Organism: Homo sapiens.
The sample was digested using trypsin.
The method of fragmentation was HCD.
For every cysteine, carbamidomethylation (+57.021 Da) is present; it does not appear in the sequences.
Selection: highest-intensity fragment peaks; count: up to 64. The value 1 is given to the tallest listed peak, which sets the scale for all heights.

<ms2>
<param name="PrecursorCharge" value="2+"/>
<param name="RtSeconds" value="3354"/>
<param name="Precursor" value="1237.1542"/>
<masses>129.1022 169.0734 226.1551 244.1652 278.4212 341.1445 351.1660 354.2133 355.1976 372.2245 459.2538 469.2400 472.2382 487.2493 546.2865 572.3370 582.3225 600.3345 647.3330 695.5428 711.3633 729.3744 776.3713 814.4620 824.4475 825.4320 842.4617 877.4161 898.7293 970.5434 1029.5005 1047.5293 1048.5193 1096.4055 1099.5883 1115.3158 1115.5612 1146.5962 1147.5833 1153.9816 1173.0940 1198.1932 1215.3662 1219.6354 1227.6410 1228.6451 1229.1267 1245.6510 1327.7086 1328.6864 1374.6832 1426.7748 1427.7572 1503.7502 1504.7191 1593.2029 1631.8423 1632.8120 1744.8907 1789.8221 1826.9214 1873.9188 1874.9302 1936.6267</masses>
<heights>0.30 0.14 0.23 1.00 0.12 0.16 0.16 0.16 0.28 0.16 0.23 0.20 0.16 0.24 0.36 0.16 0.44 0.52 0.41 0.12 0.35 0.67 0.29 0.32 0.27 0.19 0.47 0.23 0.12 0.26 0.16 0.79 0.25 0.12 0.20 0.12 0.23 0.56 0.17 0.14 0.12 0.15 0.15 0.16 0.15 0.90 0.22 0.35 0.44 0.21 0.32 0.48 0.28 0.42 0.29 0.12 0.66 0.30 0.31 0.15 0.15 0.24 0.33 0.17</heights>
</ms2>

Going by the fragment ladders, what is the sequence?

Given a precursor m/z of 1237.1542 and a charge of 2+, the neutral mass equals 2472.294 Da.

Here is the y series, read from the C-terminus and starting from water plus a proton (19.018):
y2 244.1652: +225.1474 = possibly K + P (order not shown)
y3 372.2245: +128.0593 = Q
y4 459.2538: +87.0293 = S
y5 546.2865: +87.0327 = S
y6 647.3330: +101.0465 = T
y7 776.3713: +129.0383 = E
y8 877.4161: +101.0448 = T
y10 1047.5293: +170.1132 = possibly A + V, or G + L/I (order not shown)
y11 1146.5962: +99.0669 = V
y12 1245.6510: +99.0548 = V
y14 1503.7502: +258.0992 = tentatively E + E
y15 1631.8423: +128.0921 = K
From the last y ion up to MH+: 841.46 = an open gap

b series, read from the N-terminus, starting from a proton (1.007):
b(n) 487.2493: +486.2420 = an open gap
b(n) 600.3345: +113.0852 = L/I
b(n) 729.3744: +129.0399 = E
b(n) 842.4617: +113.0873 = L/I
b(n) 970.5434: +128.0817 = K
b(n) 1099.5883: +129.0449 = E
b(n) 1228.6451: +129.0568 = E
b(n) 1327.7086: +99.0635 = V
b(n) 1426.7748: +99.0662 = V

Putting the steps together: [486.2420]LELKEEVV[170.1132]TETSSQ[225.1474]. This is not a full sequence. L is written for L/I.

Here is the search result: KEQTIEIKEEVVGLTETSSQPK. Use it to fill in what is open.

The gap of 486.2420 is KEQT, calculated 486.244.
The gap of 170.1132 is GL, calculated 170.106.
The gap of 225.1474 is PK, calculated 225.148.
Peptide mass: 2472.296 Da (calculated).

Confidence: 0.99
Fragment assignments: y1-H2O (129.10); y2-H2O (226.16); y2 (244.17); y3-H2O (354.21); y3-NH3 (355.20); y3 (372.22); y4 (459.25); b4-H2O (469.24); int. EQTI (472.24); b4 (487.25); y5 (546.29); a5 (572.34); b5-H2O (582.32); b5 (600.33); y6 (647.33); b6-H2O (711.36); b6 (729.37); y7 (776.37); a7 (814.46); b7-H2O (824.45); b7-NH3 (825.43); b7 (842.46); y8 (877.42); b8 (970.54); y10 (1047.53); b9 (1099.59); b20^2 (1115.56); y11 (1146.60); y21^2 (1173.09); y12-H2O (1227.64); b10 (1228.65); y12 (1245.65); b11 (1327.71); b12 (1426.77); y14 (1503.75); y15 (1631.84)